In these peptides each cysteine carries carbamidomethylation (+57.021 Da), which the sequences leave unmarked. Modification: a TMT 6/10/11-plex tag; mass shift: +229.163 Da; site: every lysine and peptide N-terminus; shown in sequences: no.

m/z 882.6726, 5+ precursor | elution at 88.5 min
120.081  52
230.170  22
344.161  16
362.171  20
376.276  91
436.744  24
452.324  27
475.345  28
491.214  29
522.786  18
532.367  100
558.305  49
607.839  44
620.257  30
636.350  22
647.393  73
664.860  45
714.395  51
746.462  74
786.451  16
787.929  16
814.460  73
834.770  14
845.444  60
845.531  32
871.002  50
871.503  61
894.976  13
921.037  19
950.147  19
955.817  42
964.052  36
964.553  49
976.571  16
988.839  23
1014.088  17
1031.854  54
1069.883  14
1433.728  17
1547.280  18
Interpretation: RGTGGVDTAAVGGVFDVSNADRLGFSEVELVQMVVDGVK
Assignment confidence: almost certain, 99%
Modified residues: only the fixed ones
Molecular formula: C186[13C]8H316N50[15N]2O62S
Monoisotopic mass: 4408.3102 Da
Mass error: +3.7 ppm
Backbone bonds with an ion: 21 of 38
Protein: Creatine kinase B-type (Ckb, Q04447)
Protein positions: 320-358
Species: Mus musculus
Stretches of unproven order: R1-D7, T8-A9, S18-G24, F25-E27, L30-Q32
Peak labels:
ion	m/z
y3	532.367
y1	376.276
y5	746.462
y4	647.393
b16^2+	845.444
b29^3+	1031.854
F immonium	120.081
b14^2+	714.395
b10^2+	558.305
b13^2+	664.860
b11^2+	607.839
b27^3+	955.817
y6	845.531
y2	475.345
b7^2+	436.744
b28^3+	988.839
b12^2+	636.350
whole tag	230.170
int(VFD)	362.171
b29^2+	1547.280
b9^2+	522.786
y7	976.571
b15^2+	787.929
b24^3+	834.770
b17^2+	894.976

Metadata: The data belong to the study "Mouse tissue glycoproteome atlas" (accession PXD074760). Biological source: Mus musculus. Sample conditions: strain: C57BL/6N; material: small intestine; extract: glycopeptide enriched (ZIC-HILIC); sex: 5 male and 5 female mice plus pooled reference in one TMT set. The enzyme used for digestion was trypsin. Instrument: Orbitrap Exploris 240; fragmentation: HCD.